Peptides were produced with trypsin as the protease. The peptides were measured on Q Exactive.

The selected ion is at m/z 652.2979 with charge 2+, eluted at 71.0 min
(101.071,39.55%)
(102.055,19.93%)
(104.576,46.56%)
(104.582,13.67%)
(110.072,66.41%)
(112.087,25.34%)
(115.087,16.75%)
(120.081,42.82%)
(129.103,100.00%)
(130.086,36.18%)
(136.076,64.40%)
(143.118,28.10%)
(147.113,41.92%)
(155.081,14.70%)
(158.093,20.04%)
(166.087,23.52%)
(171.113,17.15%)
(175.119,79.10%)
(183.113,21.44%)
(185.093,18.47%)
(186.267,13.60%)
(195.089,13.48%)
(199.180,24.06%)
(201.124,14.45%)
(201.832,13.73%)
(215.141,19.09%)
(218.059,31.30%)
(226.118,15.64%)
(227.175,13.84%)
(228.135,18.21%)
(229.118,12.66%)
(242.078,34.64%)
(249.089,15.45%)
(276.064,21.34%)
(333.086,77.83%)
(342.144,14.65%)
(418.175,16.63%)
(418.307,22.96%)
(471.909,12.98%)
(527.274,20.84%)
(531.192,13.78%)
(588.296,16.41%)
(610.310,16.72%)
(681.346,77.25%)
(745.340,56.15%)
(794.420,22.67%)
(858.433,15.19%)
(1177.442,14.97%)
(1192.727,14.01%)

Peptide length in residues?
Residues: 12.

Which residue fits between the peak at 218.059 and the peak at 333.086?
Between the peaks lies a gap of 115.027, matching aspartate (D), for which the residue mass is 115.027.

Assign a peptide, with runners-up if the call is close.
GC[Carbamidomethyl]DLIAM[Oxidation]ASHGR (99%)

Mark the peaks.
y1 175.119
y5 527.274
y7 745.340
y8 858.433
b2 218.059
b3 333.086
y1-NH3 158.093
y6-CH4SO 610.310
y7-CH4SO 681.346
immonium H 110.072
immonium R-NH3 112.087

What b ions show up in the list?
b2 and b3.

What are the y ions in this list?
y1, y5, y7 and y8.